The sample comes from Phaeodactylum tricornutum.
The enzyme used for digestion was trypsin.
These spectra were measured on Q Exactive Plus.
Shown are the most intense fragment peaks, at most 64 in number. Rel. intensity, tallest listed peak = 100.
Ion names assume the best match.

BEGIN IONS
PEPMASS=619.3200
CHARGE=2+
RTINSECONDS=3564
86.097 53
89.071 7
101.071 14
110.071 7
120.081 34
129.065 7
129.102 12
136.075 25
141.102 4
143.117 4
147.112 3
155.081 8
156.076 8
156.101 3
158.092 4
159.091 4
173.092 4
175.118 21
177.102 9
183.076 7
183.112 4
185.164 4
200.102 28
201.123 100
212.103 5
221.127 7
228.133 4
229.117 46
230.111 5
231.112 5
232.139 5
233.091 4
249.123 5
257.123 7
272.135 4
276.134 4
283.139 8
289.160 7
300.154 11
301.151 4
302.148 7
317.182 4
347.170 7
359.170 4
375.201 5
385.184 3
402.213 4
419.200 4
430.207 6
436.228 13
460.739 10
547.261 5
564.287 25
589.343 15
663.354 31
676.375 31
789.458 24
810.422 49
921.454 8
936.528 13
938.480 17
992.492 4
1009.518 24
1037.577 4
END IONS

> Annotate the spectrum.
175.118  y1
289.160  y2
436.228  y3
564.287  y4
663.354  y5
810.422  y6
938.480  y7
1009.518  y8
229.117  b2
300.154  b3
158.092  y1-NH3
272.135  y2-NH3
419.200  y3-NH3
547.261  y4-NH3
921.454  y7-NH3
992.492  y8-NH3
201.123  a2
200.102  AQ internal
228.133  VQ internal
276.134  QF internal
347.170  AQF internal
375.201  QFV internal
86.097  Imm-L/I
101.071  Imm-Q
120.081  Imm-F

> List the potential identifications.
#1 DIAQFVQFNR	confident

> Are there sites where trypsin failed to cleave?
None present.

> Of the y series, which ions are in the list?
y1, y2, y3, y4, y5, y6, y7 and y8.